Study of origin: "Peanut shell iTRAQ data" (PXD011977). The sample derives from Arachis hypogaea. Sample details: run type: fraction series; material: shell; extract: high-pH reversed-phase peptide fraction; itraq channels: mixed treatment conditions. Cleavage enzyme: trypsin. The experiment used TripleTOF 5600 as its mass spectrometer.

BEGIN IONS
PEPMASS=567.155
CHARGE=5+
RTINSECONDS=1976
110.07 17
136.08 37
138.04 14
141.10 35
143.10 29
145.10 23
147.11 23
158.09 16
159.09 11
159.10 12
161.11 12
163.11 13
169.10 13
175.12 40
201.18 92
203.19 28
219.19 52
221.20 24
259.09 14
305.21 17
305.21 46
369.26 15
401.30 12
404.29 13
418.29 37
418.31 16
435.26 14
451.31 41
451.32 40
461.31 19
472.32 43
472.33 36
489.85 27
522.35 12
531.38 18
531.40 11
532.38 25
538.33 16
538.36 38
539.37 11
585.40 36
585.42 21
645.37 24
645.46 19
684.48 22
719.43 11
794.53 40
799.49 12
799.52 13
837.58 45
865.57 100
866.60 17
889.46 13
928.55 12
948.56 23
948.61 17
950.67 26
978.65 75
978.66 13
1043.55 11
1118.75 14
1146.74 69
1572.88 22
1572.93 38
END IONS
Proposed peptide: [iTRAQ8plex]-K[iTRAQ8plex]GAIPALPK[iTRAQ8plex]DEDVLALIR
Probability: 99%
Calculated monoisotopic mass: 2830.7412 Da | Matched intensity: 35% | Residues the ladder does not order: P8-D10, A15-I17
Ion assignments: {"y1": 175.12, "y4": 472.33, "y5": 585.42, "y6": 684.48, "y7": 799.49, "y8": 928.55, "y11": 1572.93, "b1++": 369.26, "b2": 794.53, "b3": 865.57, "b4": 978.66, "b5++": 538.36, "b6": 1146.74, "y1-NH3": 158.09, "a3": 837.58, "a4": 950.67, "internal-PK[iTRAQ8plex]DED": 889.46, "whole tag": 305.21}